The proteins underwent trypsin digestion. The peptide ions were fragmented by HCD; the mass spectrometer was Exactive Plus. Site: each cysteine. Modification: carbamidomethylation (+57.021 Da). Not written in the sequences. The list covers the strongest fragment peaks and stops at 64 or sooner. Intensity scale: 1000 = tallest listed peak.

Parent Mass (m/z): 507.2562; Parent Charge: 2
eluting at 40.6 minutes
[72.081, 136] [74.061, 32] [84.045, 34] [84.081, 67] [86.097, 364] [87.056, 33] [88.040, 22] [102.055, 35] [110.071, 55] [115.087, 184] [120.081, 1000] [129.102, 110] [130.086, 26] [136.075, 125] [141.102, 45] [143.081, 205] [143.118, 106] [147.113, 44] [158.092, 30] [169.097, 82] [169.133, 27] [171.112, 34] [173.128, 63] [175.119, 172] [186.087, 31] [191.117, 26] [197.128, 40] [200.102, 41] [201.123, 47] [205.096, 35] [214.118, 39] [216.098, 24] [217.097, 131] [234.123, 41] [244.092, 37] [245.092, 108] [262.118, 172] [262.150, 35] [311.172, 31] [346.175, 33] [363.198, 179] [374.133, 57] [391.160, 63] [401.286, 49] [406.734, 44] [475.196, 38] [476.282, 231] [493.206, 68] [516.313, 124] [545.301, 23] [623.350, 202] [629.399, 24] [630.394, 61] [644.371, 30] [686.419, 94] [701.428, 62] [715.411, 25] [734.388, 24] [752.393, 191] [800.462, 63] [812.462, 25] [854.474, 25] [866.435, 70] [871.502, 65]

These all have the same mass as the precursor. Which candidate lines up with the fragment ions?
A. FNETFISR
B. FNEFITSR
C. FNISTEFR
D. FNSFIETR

Answer B: FNEFITSR.

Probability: 0.99
Labelled peaks: {"y1": 175.12, "y2": 262.15, "y3": 363.20, "y4": 476.28, "y5": 623.35, "y6": 752.39, "y7": 866.44, "b2": 262.12, "b3": 391.16, "y1-NH3": 158.09, "y3-NH3": 346.18, "y6-H2O": 734.39, "b2-NH3": 245.09, "b3-NH3": 374.13, "a2": 234.12, "int. NE-CO": 216.10, "int. NE": 244.09, "imm(T)": 74.06, "imm(E-H2O)": 84.05, "imm(L/I)": 86.10, "imm(N)": 87.06, "imm(E)": 102.06, "imm(F)": 120.08}
Looks chimeric with: AAANGIDIIR (2+), giving b2 143.08, b3 214.12, y3 401.29, y4 516.31, y5 629.40, y6 686.42, y7 800.46, y8 871.50